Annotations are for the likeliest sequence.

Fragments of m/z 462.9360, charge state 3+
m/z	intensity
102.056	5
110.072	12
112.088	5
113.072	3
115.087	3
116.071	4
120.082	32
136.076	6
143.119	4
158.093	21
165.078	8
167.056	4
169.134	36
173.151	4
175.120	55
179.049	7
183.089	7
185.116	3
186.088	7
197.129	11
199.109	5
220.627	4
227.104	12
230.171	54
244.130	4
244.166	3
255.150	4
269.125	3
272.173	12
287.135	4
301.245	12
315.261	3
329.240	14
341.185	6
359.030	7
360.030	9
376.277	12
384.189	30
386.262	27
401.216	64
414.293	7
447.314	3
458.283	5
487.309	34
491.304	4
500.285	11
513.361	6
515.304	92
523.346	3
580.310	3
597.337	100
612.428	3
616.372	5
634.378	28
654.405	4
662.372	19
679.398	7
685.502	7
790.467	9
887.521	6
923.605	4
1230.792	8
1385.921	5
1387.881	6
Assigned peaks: 175.120 y1 +R; 401.216 y3 +PE; 500.285 y4 +V; 597.337 y5 +P; 790.467 b5; 887.521 b6 +P; 158.093 y1-NH3; 287.135 y2-NH3; 384.189 y3-NH3; 580.310 y5-NH3; 634.378 internal EFK[TMT6plex]; 102.056 Imm-E; 112.088 Imm-R-NH3; 120.082 Imm-F; 230.171 intact tag
ID: VGEFK[TMT6plex]PVPER (70%)
Observed mass: 1385.786 Da

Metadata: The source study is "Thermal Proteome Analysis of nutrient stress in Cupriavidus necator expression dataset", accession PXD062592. Sample species: Cupriavidus necator H16. Conditions of this sample: strain: H16; material: cells. Cleavage enzyme: trypsin. Instrument | Q Exactive. Note that fragments of known charge are reported as if singly charged.